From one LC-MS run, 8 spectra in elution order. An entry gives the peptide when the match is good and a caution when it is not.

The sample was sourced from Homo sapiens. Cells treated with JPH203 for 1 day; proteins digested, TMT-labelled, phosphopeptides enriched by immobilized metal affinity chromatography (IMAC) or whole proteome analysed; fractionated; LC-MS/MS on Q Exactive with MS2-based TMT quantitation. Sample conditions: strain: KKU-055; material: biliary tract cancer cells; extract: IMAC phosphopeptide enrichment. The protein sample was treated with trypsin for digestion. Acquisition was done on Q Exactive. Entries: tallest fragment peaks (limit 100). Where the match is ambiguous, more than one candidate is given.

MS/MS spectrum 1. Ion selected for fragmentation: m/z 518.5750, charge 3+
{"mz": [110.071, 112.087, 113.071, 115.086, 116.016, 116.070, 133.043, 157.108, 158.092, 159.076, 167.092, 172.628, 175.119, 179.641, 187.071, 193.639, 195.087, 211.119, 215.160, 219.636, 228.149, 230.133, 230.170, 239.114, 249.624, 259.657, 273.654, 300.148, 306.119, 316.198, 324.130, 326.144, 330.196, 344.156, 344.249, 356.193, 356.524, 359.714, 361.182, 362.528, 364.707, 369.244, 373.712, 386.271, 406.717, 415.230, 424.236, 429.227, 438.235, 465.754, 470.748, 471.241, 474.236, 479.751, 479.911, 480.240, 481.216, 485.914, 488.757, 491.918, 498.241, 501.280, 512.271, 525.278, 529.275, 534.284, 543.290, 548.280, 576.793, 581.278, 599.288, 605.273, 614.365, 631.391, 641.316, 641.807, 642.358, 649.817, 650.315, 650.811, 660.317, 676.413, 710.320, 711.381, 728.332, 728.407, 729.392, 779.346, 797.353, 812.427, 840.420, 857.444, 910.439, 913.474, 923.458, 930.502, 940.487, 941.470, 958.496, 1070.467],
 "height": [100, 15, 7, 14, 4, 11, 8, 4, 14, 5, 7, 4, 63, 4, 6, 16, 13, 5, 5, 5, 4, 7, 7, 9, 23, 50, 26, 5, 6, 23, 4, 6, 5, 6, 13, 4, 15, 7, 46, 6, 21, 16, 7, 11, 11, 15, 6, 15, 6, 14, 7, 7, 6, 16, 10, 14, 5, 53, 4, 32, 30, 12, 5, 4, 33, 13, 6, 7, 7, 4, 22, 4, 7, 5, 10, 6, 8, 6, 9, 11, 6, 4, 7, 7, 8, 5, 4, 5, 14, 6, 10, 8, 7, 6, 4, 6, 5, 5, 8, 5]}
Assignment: (tmt)-RC(cam)LS(ph)ETHGER - secure
Marked peaks:
110.071  imm(H)
112.087  imm(R-NH3)
133.043  imm(C(cam))
157.108  y1-H2O+
158.092  y1-NH3+
159.076  int GE-CO
167.092  int HG-CO
175.119  y1+
187.071  int GE
193.639  b1++
195.087  int HG
211.119  int TH-CO
230.170  tag ion
239.114  int TH
249.624  y4++
273.654  b2++
300.148  y5++
306.119  int HGE-H2O
324.130  int HGE
330.196  b3++
344.156  y3-NH3+
361.182  y3+
364.707  b4-H3PO4++
386.271  b1+
429.227  b5-H3PO4++
479.751  b6-H3PO4++
481.216  y4-NH3+
485.914  precursor-H3PO4+++
498.241  y4+
529.275  b2-NH3+
548.280  b7-H3PO4++
576.793  b8-H3PO4++
581.278  y5-H2O+
599.288  y5+
631.391  a3+
641.316  b9-H3PO4++
642.358  b3-NH3+
710.320  y6-H2O+
728.332  y6+
728.407  b4-H3PO4+
797.353  y7-H3PO4+
857.444  b5-H3PO4+
910.439  y8-H3PO4+
958.496  b6-H3PO4+
1070.467  y9-H3PO4+

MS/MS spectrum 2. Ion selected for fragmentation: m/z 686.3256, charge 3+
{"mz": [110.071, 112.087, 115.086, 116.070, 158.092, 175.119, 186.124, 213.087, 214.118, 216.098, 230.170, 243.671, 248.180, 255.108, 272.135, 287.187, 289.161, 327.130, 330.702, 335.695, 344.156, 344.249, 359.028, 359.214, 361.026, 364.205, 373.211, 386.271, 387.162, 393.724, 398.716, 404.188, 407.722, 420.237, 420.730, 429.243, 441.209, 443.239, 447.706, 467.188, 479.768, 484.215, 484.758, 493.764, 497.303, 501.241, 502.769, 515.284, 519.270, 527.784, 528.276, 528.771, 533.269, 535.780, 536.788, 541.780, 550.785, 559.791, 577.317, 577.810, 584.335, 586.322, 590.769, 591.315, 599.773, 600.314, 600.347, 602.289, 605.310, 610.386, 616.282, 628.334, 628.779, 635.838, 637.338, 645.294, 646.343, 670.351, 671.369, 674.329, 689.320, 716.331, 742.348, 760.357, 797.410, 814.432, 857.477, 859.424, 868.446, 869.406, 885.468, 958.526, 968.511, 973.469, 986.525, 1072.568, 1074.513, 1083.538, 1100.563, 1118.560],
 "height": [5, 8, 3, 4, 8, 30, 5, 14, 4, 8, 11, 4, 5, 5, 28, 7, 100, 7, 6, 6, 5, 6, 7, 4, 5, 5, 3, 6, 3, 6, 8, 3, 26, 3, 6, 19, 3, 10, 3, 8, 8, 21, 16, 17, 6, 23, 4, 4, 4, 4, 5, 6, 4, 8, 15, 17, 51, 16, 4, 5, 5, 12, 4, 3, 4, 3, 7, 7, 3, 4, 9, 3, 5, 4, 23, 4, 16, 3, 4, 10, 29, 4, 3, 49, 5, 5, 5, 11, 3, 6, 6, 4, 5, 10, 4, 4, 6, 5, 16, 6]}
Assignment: (tmt)-RQSS(ph)GSATNVASTPDNR - favoured; (tmt)-RQSSGS(ph)ATNVASTPDNR - outside chance; (tmt)-RQS(ph)SGSATNVASTPDNR - outside chance
Too few site-determining ions to place the modification firmly.
Marked peaks, taking the likeliest candidate:
112.087  imm(R-NH3)
158.092  y1-NH3+
175.119  y1+
186.124  int NV-CO
213.087  int PD
214.118  int NV
216.098  int QS
230.170  tag ion
272.135  y2-NH3+
289.161  y2+
327.130  int PDN
335.695  b4-H3PO4++
364.205  b5-H3PO4++
386.271  b1+
387.162  y3-NH3+
404.188  y3+
407.722  b6-H3PO4++
443.239  b7-H3PO4++
447.706  b6-H2O++
484.215  y4-NH3+
493.764  b8-H3PO4++
497.303  b2-NH3+
501.241  y4+
550.785  b9-H3PO4++
584.335  b3-NH3+
590.769  b9-H2O++
599.773  b9++
600.314  b10-H3PO4++
602.289  y5+
635.838  b11-H3PO4++
689.320  y6+
742.348  y7-H2O+
760.357  y7+
814.432  b6-H3PO4+
859.424  y8+
885.468  b7-H3PO4+
973.469  y9+
986.525  b8-H3PO4+
1074.513  y10+
1100.563  b9-H3PO4+

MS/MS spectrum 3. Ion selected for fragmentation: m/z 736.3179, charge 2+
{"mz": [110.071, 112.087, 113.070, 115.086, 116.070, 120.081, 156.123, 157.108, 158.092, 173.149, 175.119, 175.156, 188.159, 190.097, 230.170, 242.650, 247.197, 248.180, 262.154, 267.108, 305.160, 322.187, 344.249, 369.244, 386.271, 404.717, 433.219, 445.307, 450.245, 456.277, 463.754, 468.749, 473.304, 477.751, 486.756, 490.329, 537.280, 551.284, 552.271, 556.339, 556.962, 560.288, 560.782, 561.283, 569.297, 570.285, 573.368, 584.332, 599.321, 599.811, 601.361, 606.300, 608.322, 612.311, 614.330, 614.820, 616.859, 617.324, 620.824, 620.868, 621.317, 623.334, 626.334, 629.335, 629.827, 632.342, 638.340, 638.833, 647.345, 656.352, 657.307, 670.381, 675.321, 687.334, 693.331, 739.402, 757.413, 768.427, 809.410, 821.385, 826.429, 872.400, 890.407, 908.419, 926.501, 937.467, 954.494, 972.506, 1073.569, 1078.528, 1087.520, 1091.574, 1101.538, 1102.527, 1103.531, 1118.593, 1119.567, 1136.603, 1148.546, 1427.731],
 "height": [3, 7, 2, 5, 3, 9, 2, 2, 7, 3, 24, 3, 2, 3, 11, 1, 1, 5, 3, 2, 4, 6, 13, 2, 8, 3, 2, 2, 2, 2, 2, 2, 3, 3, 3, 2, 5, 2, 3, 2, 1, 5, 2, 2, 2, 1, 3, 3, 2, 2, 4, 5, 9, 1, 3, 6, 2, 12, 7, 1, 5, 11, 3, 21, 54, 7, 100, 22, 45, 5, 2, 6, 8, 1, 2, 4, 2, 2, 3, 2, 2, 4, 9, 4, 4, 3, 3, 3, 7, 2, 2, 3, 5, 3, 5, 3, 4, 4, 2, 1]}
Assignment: (tmt)-RSQS(ph)SS(ph)QFR - uncertain; (tmt)-RSQS(ph)S(ph)SQFR - uncertain
Too few site-determining ions to place the modification firmly.
Marked peaks, taking the likeliest candidate:
112.087  imm(R-NH3)
120.081  imm(F)
157.108  y1-H2O+
158.092  y1-NH3+
175.119  y1+
230.170  tag ion
305.160  y2-NH3+
322.187  y2+
386.271  b1+
433.219  y3-NH3+
445.307  a2+
450.245  y3+
456.277  b2-NH3+
473.304  b2+
573.368  a3+
584.332  b3-NH3+
601.361  b3+
606.300  y5-H3PO4+
670.381  b4-H3PO4+
687.334  precursor-H3PO4++
757.413  b5-H3PO4+

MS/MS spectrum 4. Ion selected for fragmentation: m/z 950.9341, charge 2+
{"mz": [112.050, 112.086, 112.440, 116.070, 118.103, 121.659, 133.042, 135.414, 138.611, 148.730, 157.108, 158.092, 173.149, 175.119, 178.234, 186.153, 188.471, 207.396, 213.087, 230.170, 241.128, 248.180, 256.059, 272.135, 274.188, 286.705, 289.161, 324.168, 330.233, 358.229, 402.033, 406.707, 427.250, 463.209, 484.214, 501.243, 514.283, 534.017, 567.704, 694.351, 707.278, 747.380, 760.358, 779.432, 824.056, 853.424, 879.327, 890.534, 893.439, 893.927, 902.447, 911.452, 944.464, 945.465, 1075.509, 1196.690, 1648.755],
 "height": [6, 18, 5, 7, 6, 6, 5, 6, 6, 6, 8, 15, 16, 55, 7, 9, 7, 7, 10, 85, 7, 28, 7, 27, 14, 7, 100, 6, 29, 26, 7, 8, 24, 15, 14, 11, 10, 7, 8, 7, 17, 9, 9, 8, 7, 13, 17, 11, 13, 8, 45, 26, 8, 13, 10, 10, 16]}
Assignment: (tmt)-QS(ph)SGSATNVASTPDNR - uncertain; (tmt)-QSSGSAT(ph)NVASTPDNR - outside chance; (tmt)-QSS(ph)GSATNVASTPDNR - outside chance
Too few site-determining ions to place the modification firmly.
Marked peaks, taking the likeliest candidate:
112.086  imm(R-NH3)
157.108  y1-H2O+
158.092  y1-NH3+
175.119  y1+
230.170  tag ion
272.135  y2-NH3+
289.161  y2+
330.233  a1+
358.229  b1+
427.250  b2-H3PO4+
484.214  y4-NH3+
501.243  y4+
514.283  b3-H3PO4+
760.358  y7+
944.464  b8-H3PO4+

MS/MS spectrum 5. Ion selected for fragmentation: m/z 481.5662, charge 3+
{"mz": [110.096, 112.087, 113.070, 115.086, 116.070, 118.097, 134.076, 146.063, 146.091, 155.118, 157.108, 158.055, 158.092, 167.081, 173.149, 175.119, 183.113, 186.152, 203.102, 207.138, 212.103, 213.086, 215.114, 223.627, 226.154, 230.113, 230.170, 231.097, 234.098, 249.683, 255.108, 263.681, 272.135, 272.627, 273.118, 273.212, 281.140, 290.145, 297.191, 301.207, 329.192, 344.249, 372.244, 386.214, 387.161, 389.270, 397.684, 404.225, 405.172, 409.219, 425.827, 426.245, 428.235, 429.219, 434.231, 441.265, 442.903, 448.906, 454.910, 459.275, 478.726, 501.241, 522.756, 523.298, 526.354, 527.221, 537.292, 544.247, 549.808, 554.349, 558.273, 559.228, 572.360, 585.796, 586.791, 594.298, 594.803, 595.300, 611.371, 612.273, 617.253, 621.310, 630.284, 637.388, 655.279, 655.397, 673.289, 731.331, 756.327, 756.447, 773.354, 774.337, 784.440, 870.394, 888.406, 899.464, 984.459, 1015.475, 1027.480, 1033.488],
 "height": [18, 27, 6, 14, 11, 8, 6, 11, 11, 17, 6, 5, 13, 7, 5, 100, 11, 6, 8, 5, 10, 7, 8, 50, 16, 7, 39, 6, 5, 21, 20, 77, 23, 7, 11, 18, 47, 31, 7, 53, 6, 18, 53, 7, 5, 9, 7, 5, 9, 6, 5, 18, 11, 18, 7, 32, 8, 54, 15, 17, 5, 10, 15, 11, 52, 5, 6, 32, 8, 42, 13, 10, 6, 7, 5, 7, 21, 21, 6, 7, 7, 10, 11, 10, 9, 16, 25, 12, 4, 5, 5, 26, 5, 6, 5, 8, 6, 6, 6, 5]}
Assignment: (tmt)-AASLT(ph)EDRDR - favoured; (tmt)-AAS(ph)LTEDRDR - outside chance
Too few site-determining ions to place the modification firmly.
Marked peaks, taking the likeliest candidate:
112.087  imm(R-NH3)
157.108  y1-H2O+
158.092  y1-NH3+
175.119  y1+
215.114  y3-NH3++
223.627  y3++
230.170  tag ion
272.135  y2-H2O+
272.627  y4-NH3++
273.118  y2-NH3+
273.212  a1+
281.140  y4++
290.145  y2+
301.207  b1+
344.249  a2+
372.244  b2+
387.161  int DRD
428.235  y3-H2O+
429.219  y3-NH3+
441.265  b3-H2O+
448.906  precursor-H3PO4+++
459.275  b3+
522.756  y9-H3PO4++
527.221  y8-H2O++
544.247  y4-NH3+
554.349  b4-H2O+
572.360  b4+
585.796  b9-H3PO4++
655.397  b5-H3PO4+
673.289  y5-NH3+
773.354  y6-H3PO4+
784.440  b6-H3PO4+
899.464  b7-H3PO4+

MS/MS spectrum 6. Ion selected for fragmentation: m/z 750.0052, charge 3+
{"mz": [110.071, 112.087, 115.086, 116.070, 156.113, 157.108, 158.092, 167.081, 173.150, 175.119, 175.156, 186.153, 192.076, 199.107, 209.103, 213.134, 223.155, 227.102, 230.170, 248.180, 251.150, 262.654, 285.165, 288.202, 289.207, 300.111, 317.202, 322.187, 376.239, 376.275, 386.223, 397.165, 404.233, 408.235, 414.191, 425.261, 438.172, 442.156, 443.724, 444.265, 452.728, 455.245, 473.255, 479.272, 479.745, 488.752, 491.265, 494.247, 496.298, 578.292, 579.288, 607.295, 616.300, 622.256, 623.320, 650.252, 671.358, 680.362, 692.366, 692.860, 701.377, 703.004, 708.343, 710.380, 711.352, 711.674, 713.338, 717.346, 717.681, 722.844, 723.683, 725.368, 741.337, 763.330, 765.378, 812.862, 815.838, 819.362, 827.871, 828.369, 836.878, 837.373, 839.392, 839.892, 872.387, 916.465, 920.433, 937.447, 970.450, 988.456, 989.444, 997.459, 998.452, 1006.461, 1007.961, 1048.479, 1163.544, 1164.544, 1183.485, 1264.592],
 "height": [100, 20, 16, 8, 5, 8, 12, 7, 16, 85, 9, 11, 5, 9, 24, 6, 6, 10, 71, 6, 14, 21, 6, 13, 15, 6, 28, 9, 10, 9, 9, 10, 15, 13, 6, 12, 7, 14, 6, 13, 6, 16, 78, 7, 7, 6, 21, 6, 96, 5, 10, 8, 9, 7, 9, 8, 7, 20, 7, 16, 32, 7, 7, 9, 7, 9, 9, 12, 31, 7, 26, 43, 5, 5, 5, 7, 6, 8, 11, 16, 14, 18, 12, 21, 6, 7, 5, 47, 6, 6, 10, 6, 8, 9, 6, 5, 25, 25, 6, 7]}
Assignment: (tmt)-SSS(ph)PC(cam)RTPEPDNDAHLR - probable; (tmt)-SSSPC(cam)RT(ph)PEPDNDAHLR - outside chance
Too few site-determining ions to place the modification firmly.
Marked peaks, taking the likeliest candidate:
110.071  imm(H)
112.087  imm(R-NH3)
157.108  y1-H2O+
158.092  y1-NH3+
175.119  y1+
199.107  int TP
209.103  int AH
213.134  y3++
223.155  int HL-CO
227.102  int PE
230.170  tag ion
251.150  int HL
288.202  y2+
289.207  a1+
317.202  b1+
322.187  int AHL
376.239  a2+
386.223  b2-H2O+
404.233  b2+
408.235  y3-NH3+
414.191  int PC(cam)R
425.261  y3+
438.172  int NDAH
442.156  int PDND
443.724  b6-H3PO4++
473.255  b3-H3PO4+
479.272  y4-NH3+
494.247  b7-H3PO4++
496.298  y4+
607.295  b9-H3PO4++
650.252  int PDNDAH
708.343  y6-NH3+
713.338  b11-H3PO4++
717.346  precursor-H3PO4+++
717.681  precursor-H3PO4+++ M+1
725.368  y6+
741.337  int PC(cam)RTPE
827.871  b13-H3PO4++
828.369  b13-H3PO4++ M+1
839.392  y14++
839.892  y14++ M+1
937.447  y8+
988.456  b16-H3PO4++
1048.479  y9-H2O+
1163.544  y10+
1164.544  y10+ M+1
1264.592  y11+

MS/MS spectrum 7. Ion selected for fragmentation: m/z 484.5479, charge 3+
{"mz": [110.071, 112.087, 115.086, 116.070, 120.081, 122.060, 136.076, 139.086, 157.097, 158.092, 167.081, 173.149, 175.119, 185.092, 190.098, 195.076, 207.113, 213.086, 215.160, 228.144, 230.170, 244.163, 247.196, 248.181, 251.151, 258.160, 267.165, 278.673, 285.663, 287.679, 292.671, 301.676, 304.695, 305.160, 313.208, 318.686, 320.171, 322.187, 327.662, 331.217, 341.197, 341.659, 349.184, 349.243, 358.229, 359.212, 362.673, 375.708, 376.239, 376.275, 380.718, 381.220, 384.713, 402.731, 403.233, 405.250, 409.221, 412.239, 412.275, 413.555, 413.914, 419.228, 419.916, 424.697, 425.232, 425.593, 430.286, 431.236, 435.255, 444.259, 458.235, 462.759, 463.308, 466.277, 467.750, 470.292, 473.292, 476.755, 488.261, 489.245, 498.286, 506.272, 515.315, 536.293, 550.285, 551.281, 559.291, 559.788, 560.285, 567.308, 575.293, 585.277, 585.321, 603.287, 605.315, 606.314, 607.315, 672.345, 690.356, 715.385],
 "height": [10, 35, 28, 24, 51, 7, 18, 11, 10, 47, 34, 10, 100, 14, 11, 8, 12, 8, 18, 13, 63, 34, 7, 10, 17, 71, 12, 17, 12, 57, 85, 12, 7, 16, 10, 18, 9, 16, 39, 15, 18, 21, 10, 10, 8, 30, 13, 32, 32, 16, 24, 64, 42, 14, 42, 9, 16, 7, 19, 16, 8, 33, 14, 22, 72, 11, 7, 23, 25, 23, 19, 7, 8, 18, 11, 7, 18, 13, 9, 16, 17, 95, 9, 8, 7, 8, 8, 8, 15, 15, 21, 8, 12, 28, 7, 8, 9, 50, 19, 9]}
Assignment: (tmt)-ERS(ph)PS(ph)PSFR - secure
Marked peaks:
112.087  imm(R-NH3)
120.081  imm(F)
158.092  y1-NH3+
175.119  y1+
230.170  tag ion
258.160  b2++
292.671  b3-H3PO4++
305.160  y2-NH3+
322.187  y2+
331.217  a1+
341.197  b4-H3PO4++
341.659  b3++
359.212  b1+
409.221  y3+
424.697  b5-H3PO4++
488.261  y4-H2O+
489.245  y4-NH3+
498.286  b2-NH3+
506.272  y4+
515.315  b2+
575.293  y5-H3PO4+
672.345  y6-H3PO4+

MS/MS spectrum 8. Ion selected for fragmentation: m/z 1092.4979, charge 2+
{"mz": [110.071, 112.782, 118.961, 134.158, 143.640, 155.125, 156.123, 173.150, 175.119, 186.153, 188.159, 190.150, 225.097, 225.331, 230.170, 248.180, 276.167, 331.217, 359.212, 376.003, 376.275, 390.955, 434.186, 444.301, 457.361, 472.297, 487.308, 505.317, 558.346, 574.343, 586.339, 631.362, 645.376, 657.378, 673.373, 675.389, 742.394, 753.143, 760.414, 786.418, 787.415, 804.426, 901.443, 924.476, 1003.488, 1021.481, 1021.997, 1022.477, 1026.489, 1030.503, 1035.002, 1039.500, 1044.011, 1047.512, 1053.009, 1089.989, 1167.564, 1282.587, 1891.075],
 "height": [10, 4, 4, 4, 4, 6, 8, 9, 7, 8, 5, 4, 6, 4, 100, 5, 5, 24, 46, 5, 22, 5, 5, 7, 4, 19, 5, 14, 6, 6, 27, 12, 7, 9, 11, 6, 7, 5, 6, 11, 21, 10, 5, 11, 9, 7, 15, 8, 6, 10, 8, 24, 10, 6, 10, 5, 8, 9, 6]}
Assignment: (tmt)-ELNSNHDGADETS(ph)EK(tmt) - probable; (tmt)-ELNSNHDGADET(ph)SEK(tmt) - outside chance
Too few site-determining ions to place the modification firmly.
Marked peaks, taking the likeliest candidate:
110.071  imm(H)
230.170  tag ion
331.217  a1+
359.212  b1+
376.275  y1+
444.301  a2+
472.297  b2+
487.308  y2-H2O+
505.317  y2+
558.346  a3+
574.343  y3-H3PO4+
586.339  b3+
645.376  a4+
673.373  b4+
675.389  y4-H3PO4+
787.415  b5+
804.426  y5-H3PO4+
924.476  b6+
1021.481  b7-H2O+
1022.477  b7-NH3+
1039.500  b7+
1047.512  y8-H3PO4+
1167.564  b9+
1282.587  b10+